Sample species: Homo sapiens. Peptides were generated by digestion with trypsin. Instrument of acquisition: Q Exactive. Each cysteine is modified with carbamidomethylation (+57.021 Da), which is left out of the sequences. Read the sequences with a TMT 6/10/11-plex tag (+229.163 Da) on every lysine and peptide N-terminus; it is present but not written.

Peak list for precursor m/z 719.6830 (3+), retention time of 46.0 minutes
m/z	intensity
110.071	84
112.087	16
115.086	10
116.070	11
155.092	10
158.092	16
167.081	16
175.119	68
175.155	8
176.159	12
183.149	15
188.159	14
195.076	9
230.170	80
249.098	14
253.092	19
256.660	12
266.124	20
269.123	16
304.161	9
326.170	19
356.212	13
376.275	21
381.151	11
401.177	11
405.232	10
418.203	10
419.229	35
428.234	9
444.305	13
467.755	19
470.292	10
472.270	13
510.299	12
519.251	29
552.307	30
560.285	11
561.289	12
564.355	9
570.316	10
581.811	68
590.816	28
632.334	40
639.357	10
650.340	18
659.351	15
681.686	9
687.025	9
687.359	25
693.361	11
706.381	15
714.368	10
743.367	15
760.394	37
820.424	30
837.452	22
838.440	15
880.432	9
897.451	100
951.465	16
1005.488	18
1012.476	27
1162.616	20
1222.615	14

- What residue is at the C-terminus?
  Arginine [R].

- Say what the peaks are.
  y1 +R (175.119), y2 +E (304.161), y3 +N (418.203), y4 +T (519.251), y5 +I (632.334), y6 +Q (760.394), y7 +H (897.451), y8 +D (1012.476), y10 +PL (1222.615), y1-NH3 (158.092), y3-NH3 (401.177), y6-NH3 (743.367), y7-NH3 (880.432), b2-H3PO4 (356.212), b3-H3PO4(2+) (256.660), b7-H3PO4 (837.452), b7-H3PO4(2+) (419.229), b8-H3PO4(2+) (467.755), b10-H3PO4 (1162.616), b10-H3PO4(2+) (581.811), b11-H3PO4(2+) (650.340), b12-H3PO4(2+) (714.368), prec-H3PO4(3+) (687.025), internal DH (253.092), internal HQ (266.124), internal PGN (269.123), internal PLD (326.170), internal DHQ (381.151), H immonium (110.071), R-NH3 immonium (112.087), intact tag (230.170)

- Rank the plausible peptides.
  GS(ph)RGPGNPLDHQITNER
P(correct): 99%
Not ruled out: none close

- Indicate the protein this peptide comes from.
  Melanoma inhibitory activity protein 2 (MIA2, Q96PC5), residues 1166 to 1182.

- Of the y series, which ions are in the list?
  y1, y2, y3, y4, y5, y6, y7, y8 and y10.

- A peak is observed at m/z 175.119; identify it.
  The m/z 175.119 peak is y1, meaning the last residue (R), charge 1+.